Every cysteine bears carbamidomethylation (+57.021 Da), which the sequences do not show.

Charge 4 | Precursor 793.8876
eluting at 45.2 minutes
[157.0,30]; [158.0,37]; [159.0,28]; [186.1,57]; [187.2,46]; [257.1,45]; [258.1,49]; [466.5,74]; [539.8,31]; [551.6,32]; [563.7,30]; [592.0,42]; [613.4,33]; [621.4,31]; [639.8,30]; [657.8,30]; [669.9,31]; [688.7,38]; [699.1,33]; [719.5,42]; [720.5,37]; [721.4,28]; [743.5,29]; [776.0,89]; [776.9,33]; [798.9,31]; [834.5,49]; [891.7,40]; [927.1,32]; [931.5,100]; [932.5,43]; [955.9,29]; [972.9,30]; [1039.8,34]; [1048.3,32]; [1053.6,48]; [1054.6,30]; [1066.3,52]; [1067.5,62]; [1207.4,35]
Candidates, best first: {"NAAIENDSVKPTRPSSNAIEFPDANCAGVK": "good"}
Modified residues: only the fixed ones
Monoisotopic mass: 3171.5255 Da
Measured neutral mass: 3171.521 Da
Fragment assignments: 931.5 y9, 186.1 b2, 1066.3 y20 2+, 834.5 y8 or b16 2+, 257.1 b3, 932.5 y9 13C, 719.5 y7, 891.7 b17 2+, 158.0 a2, 1207.4 y11, 699.1 b13 2+ or b20 3+, 613.4 b6, 927.1 b18 2+, 1048.3 b20 2+, 972.9 y27 3+

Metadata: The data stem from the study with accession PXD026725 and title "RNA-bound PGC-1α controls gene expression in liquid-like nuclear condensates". The material is from Mus musculus. The protease used was trypsin. Fragments were measured at unit resolution, so match them within 0.5 m/z.